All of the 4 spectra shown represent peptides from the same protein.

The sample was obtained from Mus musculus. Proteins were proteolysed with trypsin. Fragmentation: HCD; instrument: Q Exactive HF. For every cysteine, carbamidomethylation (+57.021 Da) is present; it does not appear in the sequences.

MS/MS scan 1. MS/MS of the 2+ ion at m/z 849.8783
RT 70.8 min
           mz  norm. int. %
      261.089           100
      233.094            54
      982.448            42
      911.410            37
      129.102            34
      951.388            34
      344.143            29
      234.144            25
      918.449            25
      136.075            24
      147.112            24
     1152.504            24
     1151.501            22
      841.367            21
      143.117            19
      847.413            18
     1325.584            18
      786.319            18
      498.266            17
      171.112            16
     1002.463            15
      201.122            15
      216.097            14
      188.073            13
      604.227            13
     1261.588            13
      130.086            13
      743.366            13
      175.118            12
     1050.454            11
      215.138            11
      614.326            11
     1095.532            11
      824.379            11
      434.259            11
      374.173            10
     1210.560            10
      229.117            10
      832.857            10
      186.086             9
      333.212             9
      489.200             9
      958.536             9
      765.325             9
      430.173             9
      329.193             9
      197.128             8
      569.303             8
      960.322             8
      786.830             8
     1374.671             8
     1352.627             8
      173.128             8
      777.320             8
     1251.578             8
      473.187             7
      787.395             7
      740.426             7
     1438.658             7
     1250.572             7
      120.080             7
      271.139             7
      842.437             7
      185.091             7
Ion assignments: y1 147.112, y2 234.144, y3 333.212, y4 434.259, y7 824.379, y8 911.410, y9 982.448, y10 1095.532, y11 1210.560, y12 1325.584, y13 1438.658, b2 261.089, b3 374.173, b4 489.200, b5 604.227, y1-H2O 129.102, y1-NH3 130.086, y8-CH4SO 847.413, y9-CH4SO 918.449, y12-CH4SO 1261.588, y13-CH4SO 1374.671, a2 233.094, parent-NH3^2+ 841.367, internal TV-CO 173.128, internal TV 201.122, internal ID 229.117, internal IDD 344.143, internal EIDD 473.187
Candidates:
* MEIDDLASNM[Oxidation]ETVSK: 99%

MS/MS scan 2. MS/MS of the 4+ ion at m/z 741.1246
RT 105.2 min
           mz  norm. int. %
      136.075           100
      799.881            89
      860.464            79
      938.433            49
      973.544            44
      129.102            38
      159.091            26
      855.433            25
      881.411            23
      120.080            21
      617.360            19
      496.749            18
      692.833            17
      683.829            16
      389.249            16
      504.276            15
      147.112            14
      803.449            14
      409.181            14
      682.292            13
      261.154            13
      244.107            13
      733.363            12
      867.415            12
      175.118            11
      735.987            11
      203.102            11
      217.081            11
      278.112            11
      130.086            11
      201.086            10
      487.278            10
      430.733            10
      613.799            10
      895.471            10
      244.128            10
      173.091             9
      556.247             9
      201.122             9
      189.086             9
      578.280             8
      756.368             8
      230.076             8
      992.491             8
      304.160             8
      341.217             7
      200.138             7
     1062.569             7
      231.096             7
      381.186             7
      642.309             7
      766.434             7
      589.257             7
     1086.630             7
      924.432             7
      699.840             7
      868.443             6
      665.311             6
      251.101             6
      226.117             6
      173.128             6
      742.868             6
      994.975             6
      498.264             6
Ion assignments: y1 147.112, y2 261.154, y3 389.249, y4 504.276, y5 617.360, y7 860.464, y7^2+ 430.733, y8 973.544, y8^2+ 487.278, y9 1086.630, y15^2+ 868.443, b2 201.086, b4 409.181, b5 556.247, b7 756.368, b8 855.433, b9 992.491, b9^2+ 496.749, b10^2+ 578.280, b11^2+ 613.799, b12^2+ 642.309, b13^2+ 692.833, b15^2+ 799.881, b16^2+ 881.411, b17^2+ 938.433, b18^2+ 994.975, y1-H2O 129.102, y1-NH3 130.086, b13-H2O^2+ 683.829, b14-H2O^2+ 733.363, a2 173.091, a3 244.128, a4 381.186, internal SL-CO 173.128, internal SL 201.122, internal GW 244.107, internal YN 278.112, internal NII 341.217, F immonium 120.080, Y immonium 136.075, W immonium 159.091
Candidates:
* AEAHFSLVHYAGTVDYNIIGWLDKNK: 99%

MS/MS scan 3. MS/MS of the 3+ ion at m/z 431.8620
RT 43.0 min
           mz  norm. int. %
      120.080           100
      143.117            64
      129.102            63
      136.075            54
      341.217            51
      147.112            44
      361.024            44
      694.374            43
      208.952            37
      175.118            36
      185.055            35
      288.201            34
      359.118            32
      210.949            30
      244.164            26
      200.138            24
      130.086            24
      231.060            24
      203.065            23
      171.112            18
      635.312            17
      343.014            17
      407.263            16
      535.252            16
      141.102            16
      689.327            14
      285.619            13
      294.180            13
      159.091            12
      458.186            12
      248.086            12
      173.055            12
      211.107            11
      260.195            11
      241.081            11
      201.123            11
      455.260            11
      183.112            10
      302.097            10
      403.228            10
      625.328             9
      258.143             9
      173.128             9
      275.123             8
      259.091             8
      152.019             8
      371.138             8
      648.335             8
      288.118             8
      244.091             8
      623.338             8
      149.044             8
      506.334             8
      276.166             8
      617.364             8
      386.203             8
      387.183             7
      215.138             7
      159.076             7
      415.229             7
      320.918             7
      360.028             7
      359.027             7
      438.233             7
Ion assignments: y1 147.112, y2 244.164, y3 341.217, y3^2+ 171.112, y4 455.260, y6 689.327, b2 231.060, b3 359.118, b4 458.186, y1-H2O 129.102, y1-NH3 130.086, y4-NH3 438.233, y6-CH4SO 625.328, a2 203.065, F immonium 120.080
Candidates:
* DDQVFSM[Oxidation]NPPK: 99%

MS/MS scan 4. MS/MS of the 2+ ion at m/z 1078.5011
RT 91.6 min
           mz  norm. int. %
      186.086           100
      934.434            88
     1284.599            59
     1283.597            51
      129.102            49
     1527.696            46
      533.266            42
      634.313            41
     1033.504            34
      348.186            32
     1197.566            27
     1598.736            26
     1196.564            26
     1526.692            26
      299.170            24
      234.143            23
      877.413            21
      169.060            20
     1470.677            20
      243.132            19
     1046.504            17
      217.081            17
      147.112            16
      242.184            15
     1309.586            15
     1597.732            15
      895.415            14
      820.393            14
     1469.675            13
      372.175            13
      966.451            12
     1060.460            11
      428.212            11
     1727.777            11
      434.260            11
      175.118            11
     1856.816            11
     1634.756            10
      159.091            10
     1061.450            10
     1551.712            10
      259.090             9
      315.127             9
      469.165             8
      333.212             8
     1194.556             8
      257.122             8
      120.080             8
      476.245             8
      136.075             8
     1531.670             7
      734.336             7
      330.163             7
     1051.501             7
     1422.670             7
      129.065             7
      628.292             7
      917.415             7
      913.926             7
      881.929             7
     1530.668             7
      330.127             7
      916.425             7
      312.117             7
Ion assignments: y1 147.112, y2 234.143, y3 333.212, y4 434.260, y8 895.415, y9 966.451, y11 1194.556, y12 1309.586, y13 1422.670, y14 1551.712, y16^2+ 913.926, b2 217.081, b3 330.163, b6 734.336, y1-H2O 129.102, y15-CH4SO 1634.756, y16-CH4SO^2+ 881.929, parent-CH4SO^2+ 1046.504
Candidates:
* SELKM[Oxidation]EIDDLASNMETVSK: 99%
Probable co-eluting peptide: GQIEEAGWSYVGGWTGQGGSK (2+), giving b2 186.086, b3 299.170, y4 348.186, b4 428.212, y5 476.245, y6 533.266, b6 628.292, y7 634.313, y8 820.393, y9 877.413, y10 934.434, y11 1033.504, y12 1196.564, y13 1283.597, y14 1469.675, y15 1526.692, y16 1597.732

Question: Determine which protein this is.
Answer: Myosin-4 (Myh4, Q5SX39).